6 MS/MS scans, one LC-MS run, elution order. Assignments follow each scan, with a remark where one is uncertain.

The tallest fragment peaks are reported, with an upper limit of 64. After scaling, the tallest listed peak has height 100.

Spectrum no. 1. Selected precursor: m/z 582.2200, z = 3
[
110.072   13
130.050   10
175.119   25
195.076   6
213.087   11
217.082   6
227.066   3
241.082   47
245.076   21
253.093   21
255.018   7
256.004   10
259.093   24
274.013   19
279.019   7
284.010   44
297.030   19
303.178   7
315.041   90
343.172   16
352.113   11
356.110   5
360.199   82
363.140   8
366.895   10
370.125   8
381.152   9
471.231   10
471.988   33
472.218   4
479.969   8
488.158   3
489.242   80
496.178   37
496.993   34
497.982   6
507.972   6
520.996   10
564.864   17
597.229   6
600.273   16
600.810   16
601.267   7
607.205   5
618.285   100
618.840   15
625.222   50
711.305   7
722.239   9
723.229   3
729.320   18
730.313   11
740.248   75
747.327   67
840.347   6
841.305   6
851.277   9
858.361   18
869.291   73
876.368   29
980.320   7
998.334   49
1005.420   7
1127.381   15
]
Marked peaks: 175.119 y1 +R, 303.178 y2 +Q, 360.199 y3 +G, 489.242 y4 +E, 618.285 y5 +E, 747.327 y6 +E, 876.368 y7 +E, 1005.420 y8 +E, 253.093 b2 +HD, 381.152 b3 +Q, 496.178 b4 +D, 625.222 b5 +E, 740.248 b6 +D, 869.291 b7 +E, 998.334 b8 +E, 1127.381 b9 +E, 343.172 y3-NH3, 471.231 y4-H2O, 472.218 y4-NH3, 600.273 y5-H2O, 729.320 y6-H2O, 858.361 y7-H2O, 363.140 b3-H2O, 722.239 b6-H2O, 723.229 b6-NH3, 851.277 b7-H2O, 980.320 b8-H2O, 597.229 a5, 217.082 int. DE-CO, 227.066 int. DE-H2O, 241.082 int. EE-H2O, 245.076 int. DE, 259.093 int. EE, 110.072 imm H
Top hit: HDQDEDEEEEEGQR [very likely, 90%]

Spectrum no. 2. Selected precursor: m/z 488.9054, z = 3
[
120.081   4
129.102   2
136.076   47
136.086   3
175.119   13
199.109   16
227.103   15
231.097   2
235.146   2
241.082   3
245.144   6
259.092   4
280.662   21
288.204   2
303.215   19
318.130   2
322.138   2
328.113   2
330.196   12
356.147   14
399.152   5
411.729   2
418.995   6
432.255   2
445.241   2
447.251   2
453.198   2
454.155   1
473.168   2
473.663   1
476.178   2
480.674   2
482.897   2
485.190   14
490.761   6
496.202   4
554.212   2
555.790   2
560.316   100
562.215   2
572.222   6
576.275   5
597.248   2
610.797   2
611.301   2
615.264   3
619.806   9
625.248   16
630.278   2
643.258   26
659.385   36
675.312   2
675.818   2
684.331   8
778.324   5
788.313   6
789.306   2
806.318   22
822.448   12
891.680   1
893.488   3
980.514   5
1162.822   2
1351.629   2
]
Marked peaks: 175.119 y1 +R, 303.215 y2 +K, 432.255 y3 +E, 245.144 y4^2 +G, 560.316 y5 +A, 280.662 y5^2, 659.385 y6 +V, 330.196 y6^2, 822.448 y7 +Y, 411.729 y7^2, 893.488 y8 +A, 447.251 y8^2, 980.514 y9 +S, 490.761 y9^2, 619.806 y11^2 +EE, 684.331 y12^2 +E, 227.103 b2 +PE, 356.147 b3 +E, 485.190 b4 +E, 572.222 b5 +S, 643.258 b6 +A, 806.318 b7 +Y, 610.797 y11-H2O^2, 675.818 y12-NH3^2, 554.212 b5-H2O, 625.248 b6-H2O, 788.313 b7-H2O, 199.109 a2, 615.264 a6, 778.324 a7, 482.897 p-H2O^3, 231.097 int. EE-CO, 241.082 int. EE-H2O, 259.092 int. EE, 322.138 int. SAY, 136.076 imm Y, 611.301 y11-H2O^2 iso1
Top hit: PEEESAYVAGEKR [near certain, 99%]

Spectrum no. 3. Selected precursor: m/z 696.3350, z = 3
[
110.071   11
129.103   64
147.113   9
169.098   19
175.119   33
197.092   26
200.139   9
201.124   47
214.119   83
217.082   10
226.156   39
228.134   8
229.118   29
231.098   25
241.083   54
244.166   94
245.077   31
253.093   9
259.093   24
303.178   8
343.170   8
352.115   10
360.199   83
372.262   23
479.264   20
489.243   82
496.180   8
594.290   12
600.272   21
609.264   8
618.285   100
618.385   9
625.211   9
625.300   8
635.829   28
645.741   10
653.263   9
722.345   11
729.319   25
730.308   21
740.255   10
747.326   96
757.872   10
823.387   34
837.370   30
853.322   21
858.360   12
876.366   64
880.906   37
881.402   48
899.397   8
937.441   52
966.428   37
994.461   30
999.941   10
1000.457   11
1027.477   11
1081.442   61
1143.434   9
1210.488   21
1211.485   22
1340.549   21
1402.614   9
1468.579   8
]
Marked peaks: 147.113 y1 +K, 244.166 y2 +P, 372.262 y3 +K, 489.243 y8^2, 635.829 y10^2 +HR, 757.872 y12^2 +ED, 823.387 y13^2 +M, 880.906 y14^2 +D, 937.441 y15^2 +L, 625.300 y15^3, 994.461 y16^2 +N, 214.119 b2 +VN, 858.360 b14^2, 129.103 y1-H2O, 226.156 y2-H2O, 197.092 b2-NH3, 110.071 imm H, 881.402 y14^2 iso1
Top hit: VNLDMEDHRDEDFVKPK [near certain, 99%]

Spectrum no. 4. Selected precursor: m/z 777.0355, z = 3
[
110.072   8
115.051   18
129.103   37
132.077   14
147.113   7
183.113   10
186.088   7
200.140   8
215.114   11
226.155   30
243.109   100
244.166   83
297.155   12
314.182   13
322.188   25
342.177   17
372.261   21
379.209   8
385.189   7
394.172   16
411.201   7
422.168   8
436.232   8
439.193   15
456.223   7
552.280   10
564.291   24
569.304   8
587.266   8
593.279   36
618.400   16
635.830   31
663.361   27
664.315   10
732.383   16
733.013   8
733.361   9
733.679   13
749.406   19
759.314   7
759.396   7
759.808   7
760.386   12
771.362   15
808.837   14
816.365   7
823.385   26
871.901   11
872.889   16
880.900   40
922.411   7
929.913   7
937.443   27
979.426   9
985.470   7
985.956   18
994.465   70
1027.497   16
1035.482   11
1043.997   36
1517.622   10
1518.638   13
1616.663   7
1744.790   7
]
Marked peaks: 147.113 y1 +K, 244.166 y2 +P, 372.261 y3 +K, 618.400 y5 +FV, 635.830 y10^2, 823.385 y13^2 +MED, 880.900 y14^2 +D, 937.443 y15^2 +L, 994.465 y16^2 +N, 1043.997 y17^2 +V, 115.051 b2 +GG, 243.109 b3 +Q, 342.177 b4 +V, 456.223 b5 +N, 569.304 b6 +L, 979.426 b17^2, 129.103 y1-H2O, 226.155 y2-H2O, 871.901 y14-H2O^2, 985.956 y16-NH3^2, 1035.482 y17-NH3^2, 439.193 b5-NH3, 552.280 b6-NH3, 215.114 a3, 314.182 a4, 771.362 p-NH3^3, 186.088 int. GQ, 110.072 imm H
Top hit: GGQVNLDMEDHRDEDFVKPK [near certain, 99%]

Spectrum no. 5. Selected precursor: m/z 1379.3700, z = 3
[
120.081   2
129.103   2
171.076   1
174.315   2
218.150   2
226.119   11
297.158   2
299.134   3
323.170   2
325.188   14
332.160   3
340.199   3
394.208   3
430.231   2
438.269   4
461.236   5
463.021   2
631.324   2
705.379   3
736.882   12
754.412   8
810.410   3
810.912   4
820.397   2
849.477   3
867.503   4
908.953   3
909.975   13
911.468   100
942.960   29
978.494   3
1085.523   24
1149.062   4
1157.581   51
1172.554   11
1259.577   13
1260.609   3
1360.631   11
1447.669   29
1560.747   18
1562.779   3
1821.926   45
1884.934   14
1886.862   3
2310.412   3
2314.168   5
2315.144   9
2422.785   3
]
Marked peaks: 218.150 y2 +AK, 461.236 y4 +NE, 1085.523 y10, 1172.554 y11 +S, 1259.577 y12 +S, 1360.631 y13 +T, 1447.669 y14 +S, 1560.747 y15 +L, 1884.934 y18 +PQV, 942.960 y18^2, 978.494 y19^2 +A, 2314.168 y23, 1157.581 y23^2, 129.103 y1-H2O, 1149.062 y23-NH3^2, 226.119 int. PQ, 297.158 int. APQ, 325.188 int. PQV, 438.269 int. PQVL, 120.081 imm F
Top hit: FVKPKGAFKAFTGEGQKLGSTAPQVLSTSSPAQQAENEAK via the M+1 peak [likely, 65%] or FVKPKGAFKAFTGEGQ[Deamidated]KLGSTAPQVLSTSSPAQQAENEAK [long shot, 25%]
Deamidation and a 13C precursor both add about 1 Da.

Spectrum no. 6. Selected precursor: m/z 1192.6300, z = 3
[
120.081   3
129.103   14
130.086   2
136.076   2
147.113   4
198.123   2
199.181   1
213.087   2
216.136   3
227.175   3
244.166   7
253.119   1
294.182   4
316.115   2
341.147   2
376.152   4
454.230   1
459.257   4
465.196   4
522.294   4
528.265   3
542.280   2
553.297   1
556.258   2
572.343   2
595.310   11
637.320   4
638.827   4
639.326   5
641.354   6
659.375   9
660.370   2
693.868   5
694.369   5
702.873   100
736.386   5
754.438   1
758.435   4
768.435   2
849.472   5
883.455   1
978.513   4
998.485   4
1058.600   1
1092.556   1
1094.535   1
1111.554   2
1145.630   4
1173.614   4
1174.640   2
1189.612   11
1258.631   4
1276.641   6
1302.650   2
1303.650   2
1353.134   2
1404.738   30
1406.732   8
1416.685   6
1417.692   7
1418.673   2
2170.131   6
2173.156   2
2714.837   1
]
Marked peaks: 147.113 y1 +K, 294.182 y2 +F, 522.294 y4 +DL, 637.320 y5 +D, 736.386 y6 +V, 849.472 y7 +L, 978.513 y8 +E, 1092.556 y9 +N, 1189.612 y10 +P, 1276.641 y11 +S, 638.827 y11^2, 1404.738 y12 +K, 702.873 y12^2, 129.103 y1-H2O, 130.086 y1-NH3, 1258.631 y11-H2O, 693.868 y12-H2O^2, 198.123 int. KS-H2O, 216.136 int. KS, 341.147 int. PNE, 454.230 int. PNEL, 553.297 int. PNELV, 120.081 imm F, 136.076 imm Y, 639.326 y11^2 iso1, 694.369 y12-H2O^2 iso1
Top hit: RFYAGGSERSGQQIVGPPRKKSPNELVDDLFK [very likely, 90%]

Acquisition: organism=Homo sapiens. Fragmentation technique: HCD.